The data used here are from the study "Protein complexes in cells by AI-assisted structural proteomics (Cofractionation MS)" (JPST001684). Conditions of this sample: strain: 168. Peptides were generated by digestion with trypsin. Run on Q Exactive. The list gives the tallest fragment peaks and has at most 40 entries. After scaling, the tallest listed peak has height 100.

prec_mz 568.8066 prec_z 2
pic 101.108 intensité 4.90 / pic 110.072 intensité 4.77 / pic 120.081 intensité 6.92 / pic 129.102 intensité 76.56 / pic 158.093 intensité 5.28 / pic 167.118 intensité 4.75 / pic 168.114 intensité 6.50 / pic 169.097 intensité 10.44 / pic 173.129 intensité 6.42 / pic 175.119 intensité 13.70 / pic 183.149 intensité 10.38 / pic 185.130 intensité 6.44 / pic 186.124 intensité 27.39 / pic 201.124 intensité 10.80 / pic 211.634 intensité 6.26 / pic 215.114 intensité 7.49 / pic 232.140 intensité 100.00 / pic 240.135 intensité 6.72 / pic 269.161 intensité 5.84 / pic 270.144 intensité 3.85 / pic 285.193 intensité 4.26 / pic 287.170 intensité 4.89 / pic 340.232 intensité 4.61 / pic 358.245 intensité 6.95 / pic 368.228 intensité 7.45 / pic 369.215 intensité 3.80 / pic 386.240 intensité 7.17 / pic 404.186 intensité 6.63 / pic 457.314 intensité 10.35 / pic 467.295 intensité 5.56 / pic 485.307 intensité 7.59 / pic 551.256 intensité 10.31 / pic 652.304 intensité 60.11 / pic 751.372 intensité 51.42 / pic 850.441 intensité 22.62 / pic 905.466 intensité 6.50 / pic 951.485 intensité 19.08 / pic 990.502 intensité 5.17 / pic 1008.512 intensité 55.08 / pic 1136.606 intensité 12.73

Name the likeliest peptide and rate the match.
KGTVVTFGDGR (0.99)

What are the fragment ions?
175.119 → y_1
232.140 → y_2
404.186 → y_4
551.256 → y_5
652.304 → y_6
751.372 → y_7
850.441 → y_8
951.485 → y_9
1008.512 → y_10
186.124 → b_2
287.170 → b_3
386.240 → b_4
485.307 → b_5
905.466 → b_9
158.093 → y_1-NH3
215.114 → y_2-NH3
990.502 → y_10-H2O
168.114 → b_2-H2O
169.097 → b_2-NH3
269.161 → b_3-H2O
270.144 → b_3-NH3
368.228 → b_4-H2O
369.215 → b_4-NH3
467.295 → b_5-H2O
101.108 → a_1
358.245 → a_4
457.314 → a_5
1136.606 → parent
173.129 → int. TV-CO
201.124 → int. TV
120.081 → imm. F

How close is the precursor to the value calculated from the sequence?
Error in ppm: +0.1 (calculated m/z 568.8066).

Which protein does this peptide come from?
S-adenosylmethionine:tRNA ribosyltransferase-isomerase (queA, O32054), residues 104 to 114.

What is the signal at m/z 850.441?
Identity of m/z 850.441: y_8 - the last 8 residues (VVTFGDGR), charge 1+.

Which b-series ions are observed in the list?
b2, b3, b4, b5 and b9.